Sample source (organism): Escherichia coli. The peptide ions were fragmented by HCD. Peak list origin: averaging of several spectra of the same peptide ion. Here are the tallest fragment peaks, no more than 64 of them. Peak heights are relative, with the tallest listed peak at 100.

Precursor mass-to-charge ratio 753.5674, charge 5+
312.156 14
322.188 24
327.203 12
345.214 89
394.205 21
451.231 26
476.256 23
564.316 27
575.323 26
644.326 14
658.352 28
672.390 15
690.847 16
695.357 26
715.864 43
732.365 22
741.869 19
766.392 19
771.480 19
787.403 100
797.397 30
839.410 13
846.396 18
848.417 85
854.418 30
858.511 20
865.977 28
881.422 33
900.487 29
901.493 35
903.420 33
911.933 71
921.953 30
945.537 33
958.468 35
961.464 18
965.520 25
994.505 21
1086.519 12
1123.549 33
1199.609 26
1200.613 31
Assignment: IAHELMADLEKETVDFVDNYDGTEKIPDVMPTK
Certainty: 99%
Modifications: none; Elemental formula: C165H259N39O57S2; Calculated mass: 3762.8008 Da; Protein: DNA gyrase subunit A (gyrA, P0AES4); Position in protein: 130-162; Protein's organism: Escherichia coli; Stretches of unproven order: I1-H3, K11-E12, T13-D15, G22-K25, P27-D28, P31-K33
Peak identities: 312.156 (int PDV) | 322.188 (b3) | 327.203 (y3-H2O) | 345.214 (y3) | 394.205 (y7++) | 451.231 (b4) | 476.256 (y4) | 564.316 (b5) | 575.323 (y5) | 658.352 (y12++) | 690.847 (b12++) | 695.357 (b6) | 715.864 (y13++) | 732.365 (b13-H2O++) | 766.392 (b7) | 787.403 (y7) | 797.397 (y14++) | 839.410 (b15-H2O++) | 848.417 (b15++) | 854.418 (y15++) | 881.422 (b8) | 900.487 (y8) | 903.420 (y16-NH3++) | 911.933 (y16++) | 921.953 (b16++) | 961.464 (y17++) | 994.505 (b9) | 1123.549 (b10)